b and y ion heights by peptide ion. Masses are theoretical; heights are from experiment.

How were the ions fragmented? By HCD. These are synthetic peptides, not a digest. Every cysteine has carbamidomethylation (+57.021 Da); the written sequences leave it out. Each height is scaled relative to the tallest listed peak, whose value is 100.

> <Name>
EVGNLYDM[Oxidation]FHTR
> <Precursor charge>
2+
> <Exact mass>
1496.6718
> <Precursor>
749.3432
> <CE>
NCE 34
mz | int (%) | ion
175.12 | 100 | y1
985.42 | 74 | y7
822.36 | 40 | y6
413.23 | 36 | y3
707.33 | 33 | y5
276.17 | 31 | y2
229.12 | 28 | b2
1269.57 | 27 | y10
560.29 | 15 | y4
1098.50 | 13 | y8

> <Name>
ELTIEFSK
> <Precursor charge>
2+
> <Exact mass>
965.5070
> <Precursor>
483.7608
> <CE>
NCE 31
mz | int (%) | ion
510.26 | 100 | y4
724.39 | 78 | y6
623.34 | 55 | y5
234.14 | 47 | y2
381.21 | 46 | y3
147.11 | 39 | y1
243.13 | 21 | b2
344.18 | 12 | b3
362.70 | 11 | y6^2
312.17 | 4 | y5^2
837.47 | 3 | y7
820.41 | 1 | b7
457.27 | 1 | b4

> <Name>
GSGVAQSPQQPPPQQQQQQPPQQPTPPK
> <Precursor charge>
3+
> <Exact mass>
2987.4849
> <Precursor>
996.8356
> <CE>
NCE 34
mz | int (%) | ion
989.54 | 100 | y9
341.22 | 60 | y3
1025.03 | 34 | y18^2
940.45 | 18 | b10
539.32 | 17 | y5
495.27 | 16 | y9^2
892.49 | 14 | y8
244.17 | 13 | y2
976.50 | 11 | y17^2
587.28 | 10 | b7
1245.66 | 6 | y11
500.25 | 5 | b6
442.27 | 5 | y4
1134.55 | 5 | b12
927.98 | 4 | y16^2
812.39 | 4 | b9
1117.60 | 4 | y10
1373.72 | 4 | y12
147.11 | 4 | y1
1037.50 | 3 | b11
372.19 | 3 | b5
795.44 | 3 | y7
667.38 | 3 | y6

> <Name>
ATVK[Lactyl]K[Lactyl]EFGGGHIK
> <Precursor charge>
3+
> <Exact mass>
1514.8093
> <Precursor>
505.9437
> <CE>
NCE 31
mz | int (%) | ion
568.32 | 100 | y6
715.39 | 46 | y7
622.84 | 32 | y10^2
173.09 | 32 | b2
511.30 | 26 | y5
844.43 | 21 | y8
147.11 | 20 | y1
358.20 | 18 | y7^2
672.37 | 18 | y11^2
284.66 | 17 | y6^2
454.28 | 14 | y4
472.28 | 13 | b4
1044.55 | 12 | y9
260.20 | 9 | y2
256.15 | 8 | y5^2
801.44 | 7 | b6
522.78 | 6 | y9^2
397.26 | 4 | y3
1244.66 | 3 | y10
336.70 | 3 | b5^2
722.89 | 3 | y12^2
272.16 | 2 | b3
685.36 | 1 | b12^2
227.64 | 1 | y4^2
948.50 | 1 | b7
1256.63 | 1 | b11

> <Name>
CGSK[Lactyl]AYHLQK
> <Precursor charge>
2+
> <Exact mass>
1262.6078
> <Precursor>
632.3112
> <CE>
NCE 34
mz | int (%) | ion
759.41 | 100 | y6
525.31 | 66 | y4
688.38 | 61 | y5
388.26 | 56 | y3
1046.56 | 52 | y8
959.53 | 43 | y7
275.17 | 42 | y2
147.11 | 40 | y1
1103.58 | 39 | y9
523.79 | 14 | y8^2
552.30 | 13 | y9^2
480.27 | 8 | y7^2
380.21 | 1 | y6^2
576.24 | 1 | b5
495.23 | 1 | b8^2

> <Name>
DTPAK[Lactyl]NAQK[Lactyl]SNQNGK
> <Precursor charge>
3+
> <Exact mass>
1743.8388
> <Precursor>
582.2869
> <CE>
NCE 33
mz | int (%) | ion
647.31 | 100 | y6
847.43 | 62 | y7
217.08 | 35 | b2
560.28 | 27 | y5
318.18 | 24 | y3
764.89 | 23 | y13^2
204.13 | 18 | y2
147.11 | 15 | y1
975.49 | 14 | y8
446.24 | 12 | y4
1160.57 | 12 | y10
1046.52 | 11 | y9
424.22 | 8 | y7^2
585.29 | 8 | b5
770.37 | 5 | b7
1360.68 | 4 | y11
699.33 | 4 | b6
385.17 | 3 | b4
488.25 | 3 | y8^2
680.84 | 3 | y11^2
1431.72 | 2 | y12
771.36 | 2 | b13^2
898.43 | 2 | b8

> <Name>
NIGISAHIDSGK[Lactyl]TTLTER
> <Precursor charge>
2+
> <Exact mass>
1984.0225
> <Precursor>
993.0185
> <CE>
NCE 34
mz | int (%) | ion
1179.59 | 100 | y10
1292.67 | 82 | y11
1429.73 | 64 | y12
228.13 | 59 | b2
285.16 | 56 | b3
1064.56 | 52 | y9
1587.80 | 45 | y14
175.12 | 41 | y1
715.37 | 34 | y12^2
879.46 | 28 | y16^2
1500.77 | 24 | y13
405.21 | 22 | y3
977.53 | 19 | y8
720.39 | 18 | y6
693.37 | 18 | b7
794.40 | 14 | y14^2
619.34 | 13 | y5
518.29 | 12 | y4
556.31 | 12 | b6